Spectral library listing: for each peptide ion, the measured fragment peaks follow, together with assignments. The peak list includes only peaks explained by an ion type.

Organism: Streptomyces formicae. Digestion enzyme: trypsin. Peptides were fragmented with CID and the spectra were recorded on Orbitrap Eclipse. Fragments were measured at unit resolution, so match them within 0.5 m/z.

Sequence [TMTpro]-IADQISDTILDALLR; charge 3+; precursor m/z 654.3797
288.23	11	y2
401.35	6	y3
418.29	10	b1
423.31	78	b5++
457.78	7	y8++
472.27	8	y4
489.34	13	b2
515.33	15	y9++ or b7-H2O++
549.85	10	y10-H2O++
558.83	87	y10++
574.79	33	b8++
587.39	29	y5
615.40	17	y11++
622.37	49	b9-H2O++
631.38	6	b9++
687.91	11	b10++
700.44	62	y6
701.44	14	y6 M+1
732.42	100	b4
733.46	19	b4 M+1
781.09	18	b12++
813.53	58	y7
814.53	14	y7 M+1
837.43	21	b13++
845.52	77	b5
846.49	19	b5 M+1
893.99	22	b14++
932.48	9	b6
1029.62	41	y9
1030.59	15	y9 M+1
1098.59	14	y10-H2O
1116.64	72	y10
1117.66	27	y10 M+1
Reliability: secure, 99%

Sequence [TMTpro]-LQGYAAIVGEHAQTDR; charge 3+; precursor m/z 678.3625
364.18	29	y6++
418.25	20	b1
457.11	19	y8++
519.24	16	y4
563.28	17	y10++
590.31	24	y5
603.36	25	b3
722.30	16	b11++
727.40	25	y6
766.22	18	b4
808.39	19	y15++
837.45	23	b5
856.39	19	y7
908.53	69	b6
909.42	19	b6 M+1
913.33	100	y8
914.39	31	y8 M+1
930.02	35	b15++
1012.43	56	y9
1013.35	16	y9 M+1
1021.51	28	b7
Reliability: secure, 99%